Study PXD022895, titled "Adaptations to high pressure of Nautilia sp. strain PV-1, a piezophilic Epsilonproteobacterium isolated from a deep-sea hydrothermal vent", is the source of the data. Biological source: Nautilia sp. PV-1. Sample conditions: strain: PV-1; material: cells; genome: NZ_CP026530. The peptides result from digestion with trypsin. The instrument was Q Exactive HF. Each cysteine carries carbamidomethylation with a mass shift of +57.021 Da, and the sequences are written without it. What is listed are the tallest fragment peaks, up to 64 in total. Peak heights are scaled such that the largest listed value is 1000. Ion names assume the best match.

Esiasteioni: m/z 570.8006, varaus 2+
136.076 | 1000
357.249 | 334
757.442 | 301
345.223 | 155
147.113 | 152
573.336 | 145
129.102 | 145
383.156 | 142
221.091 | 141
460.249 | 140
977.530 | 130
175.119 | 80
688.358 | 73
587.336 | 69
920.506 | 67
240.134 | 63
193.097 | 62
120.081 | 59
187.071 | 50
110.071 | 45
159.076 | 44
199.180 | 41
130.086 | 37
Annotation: y1+ +K = 147.113; y3+ +PL = 357.249; y5+ +TE = 587.336; y7+ +GL = 757.442; y8+ +Y = 920.506; y9+ +G = 977.530; b2+ +YG = 221.091; y1-H2O+ = 129.102; y1-NH3+ = 130.086; a2+ = 193.097; imm. Y = 136.076
Likeliest peptide: YGYGLTEPLK, confident
Monoisotopic mass: 1139.5863 Da
Bond coverage: 6 of 9
Stretches of unproven order: G4-L5, T6-E7, P8-L9